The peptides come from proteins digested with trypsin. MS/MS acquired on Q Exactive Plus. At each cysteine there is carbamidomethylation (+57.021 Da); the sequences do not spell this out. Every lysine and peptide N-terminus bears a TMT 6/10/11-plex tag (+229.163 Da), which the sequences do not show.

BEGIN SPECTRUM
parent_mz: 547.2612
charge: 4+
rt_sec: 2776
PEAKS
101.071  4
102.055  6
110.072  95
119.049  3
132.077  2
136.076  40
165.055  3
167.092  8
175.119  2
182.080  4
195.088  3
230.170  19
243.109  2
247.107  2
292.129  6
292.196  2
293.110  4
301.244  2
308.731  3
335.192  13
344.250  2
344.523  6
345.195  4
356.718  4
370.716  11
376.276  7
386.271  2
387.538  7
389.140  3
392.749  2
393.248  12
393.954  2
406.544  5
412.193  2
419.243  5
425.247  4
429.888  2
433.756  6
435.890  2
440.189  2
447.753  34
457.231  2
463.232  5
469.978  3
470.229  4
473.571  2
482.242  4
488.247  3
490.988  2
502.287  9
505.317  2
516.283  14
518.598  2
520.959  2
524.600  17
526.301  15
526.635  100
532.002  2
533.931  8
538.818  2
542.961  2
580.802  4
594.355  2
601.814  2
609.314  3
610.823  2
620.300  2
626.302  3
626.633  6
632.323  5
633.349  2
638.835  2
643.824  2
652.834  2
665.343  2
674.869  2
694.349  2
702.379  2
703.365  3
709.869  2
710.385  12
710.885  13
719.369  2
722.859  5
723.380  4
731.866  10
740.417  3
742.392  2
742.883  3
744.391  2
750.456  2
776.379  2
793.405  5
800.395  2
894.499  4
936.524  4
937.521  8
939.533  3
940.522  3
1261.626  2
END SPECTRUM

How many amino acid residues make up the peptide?
Its length is 18 residues.

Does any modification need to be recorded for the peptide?
None.

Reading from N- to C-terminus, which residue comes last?
Tyrosine (Y)

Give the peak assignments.
182.080,y1
386.271,b1
740.417,b5
370.716,b5^2
419.243,b6^2
894.499,b7
447.753,b7^2
516.283,b8^2
344.523,b8^3
580.802,b9^2
387.538,b9^3
609.314,b10^2
406.544,b10^3
652.834,b11^2
731.866,b13^2
488.247,b13^3
800.395,b14^2
533.931,b14^3
626.302,b16^3
292.129,y2-H2O
293.110,y2-NH3
594.355,b4-NH3
643.824,b11-H2O^2
694.349,b12-H2O^2
722.859,b13-H2O^2
167.092,int. GH-CO
195.088,int. GH
243.109,int. NQ
101.071,Q immonium
102.055,E immonium
110.072,H immonium
136.076,Y immonium
230.170,intact tag
626.633,b16^3 isotope

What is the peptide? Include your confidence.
{"RPGAEPGHEGSTGHYNQY": "99%"}

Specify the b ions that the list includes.
b1, b5, b6, b7, b8, b9, b10, b11, b13, b14 and b16.

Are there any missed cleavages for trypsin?
None present.

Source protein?
Fibronectin (FN1, Q28275), residues 2158 to 2175 (other genes whose proteins hold it: 2).